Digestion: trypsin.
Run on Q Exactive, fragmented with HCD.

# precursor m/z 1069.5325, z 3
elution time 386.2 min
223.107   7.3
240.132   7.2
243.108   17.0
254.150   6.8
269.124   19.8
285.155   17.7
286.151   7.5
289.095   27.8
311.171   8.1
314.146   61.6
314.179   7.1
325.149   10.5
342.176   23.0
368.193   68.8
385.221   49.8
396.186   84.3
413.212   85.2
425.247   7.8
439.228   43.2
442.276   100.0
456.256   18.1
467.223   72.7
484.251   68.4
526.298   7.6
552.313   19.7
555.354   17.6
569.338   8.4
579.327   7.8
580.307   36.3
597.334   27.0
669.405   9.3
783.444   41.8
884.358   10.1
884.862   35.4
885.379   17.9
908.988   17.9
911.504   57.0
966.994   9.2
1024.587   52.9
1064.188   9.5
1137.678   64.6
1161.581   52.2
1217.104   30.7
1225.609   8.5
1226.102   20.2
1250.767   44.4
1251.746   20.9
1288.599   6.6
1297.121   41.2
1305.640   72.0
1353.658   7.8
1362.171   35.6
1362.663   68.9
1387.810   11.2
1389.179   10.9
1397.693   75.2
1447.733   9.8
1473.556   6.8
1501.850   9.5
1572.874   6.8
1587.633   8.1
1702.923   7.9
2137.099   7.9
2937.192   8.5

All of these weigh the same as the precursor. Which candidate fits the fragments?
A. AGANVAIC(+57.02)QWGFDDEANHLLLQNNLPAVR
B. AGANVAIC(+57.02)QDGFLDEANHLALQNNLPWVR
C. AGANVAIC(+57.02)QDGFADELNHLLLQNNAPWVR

A
Matched ions (b and y): 23 for A, 9 for B and 10 for C.

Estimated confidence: 0.99
Labelled peaks: 243.108: int QN, 285.155: int ANV, 286.151: a4, 289.095: int C(+57.02)Q, 314.146: b4, 342.176: int NNL, 385.221: a5, 396.186: b5-NH3, 413.212: b5, 425.247: y4-NH3, 439.228: int NNLP, 442.276: y4, 456.256: y8++, 467.223: b6-NH3, 484.251: b6, 555.354: y5, 569.338: y10++, 579.327: b7-H2O, 580.307: b7-NH3, 597.334: b7, 669.405: y6, 783.444: y7, 908.988: y16++, 911.504: y8, 1024.587: y9, 1137.678: y10, 1161.581: y20++, 1217.104: y21-NH3++, 1225.609: y21++, 1226.102: y21++ M+1, 1250.767: y11, 1297.121: y22-NH3++, 1305.640: y22++, 1353.658: y23-NH3++, 1362.171: y23++, 1362.663: y23++ M+1, 1387.810: y12, 1389.179: y24-NH3++, 1397.693: y24++, 1501.850: y13, 1572.874: y14